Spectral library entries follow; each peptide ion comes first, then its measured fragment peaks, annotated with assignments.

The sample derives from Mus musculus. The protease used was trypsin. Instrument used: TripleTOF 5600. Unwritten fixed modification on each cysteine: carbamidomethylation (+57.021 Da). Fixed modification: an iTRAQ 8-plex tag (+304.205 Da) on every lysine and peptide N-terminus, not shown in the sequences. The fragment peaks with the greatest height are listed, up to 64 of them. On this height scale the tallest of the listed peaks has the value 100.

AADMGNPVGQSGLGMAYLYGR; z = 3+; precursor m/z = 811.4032
> 136.075,12 <imm(Y)>
> 141.097,7
> 145.104,7
> 159.099,8
> 160.089,9
> 169.133,15 <int. PV-CO>
> 175.119,17 <y1>
> 197.129,6 <int. PV>
> 201.180,14
> 219.190,6
> 254.149,7 <int. PVG>
> 260.107,6 <int. GMA>
> 276.191,6
> 277.154,8 <int. YL>
> 304.224,6
> 366.155,6
> 376.248,21 <b1>
> 378.179,8 <y3-NH3>
> 382.206,7
> 395.200,6 <y3>
> 447.275,18
> 451.320,7
> 491.234,6
> 508.293,11 <y4>
> 562.306,36 <b3>
> 562.333,9
> 614.345,6
> 671.354,10 <y5>
> 685.407,7
> 731.368,6
> 742.370,14
> 750.350,8
> 750.380,12 <b5>
> 757.373,12
> 757.397,6
> 778.393,9
> 802.436,7
> 827.419,6
> 836.434,14
> 847.393,6 <b6-NH3>
> 864.379,16
> 864.412,100 <b6>
> 865.412,15 <b6 isotope>
> 865.475,8
> 873.436,8 <y7>
> 930.434,17
> 930.459,21 <y8>
> 1002.565,8
> 1043.535,11 <y9>
> 1060.552,10 <b8>
> 1100.521,6 <b9-NH3>
> 1100.550,18 <y10>
> 1100.583,10
> 1169.584,9 <y11-H2O>
> 1187.593,14 <y11>
> 1188.576,10
> 1257.621,6
> 1298.619,6 <y12-NH3>
> 1355.645,8 <y13-NH3>
> 1372.645,23 <b12-NH3>
> 1372.680,30 <y13>
> 1419.706,7
> 1620.986,6
> 1621.849,100
Confidence: confident, 99%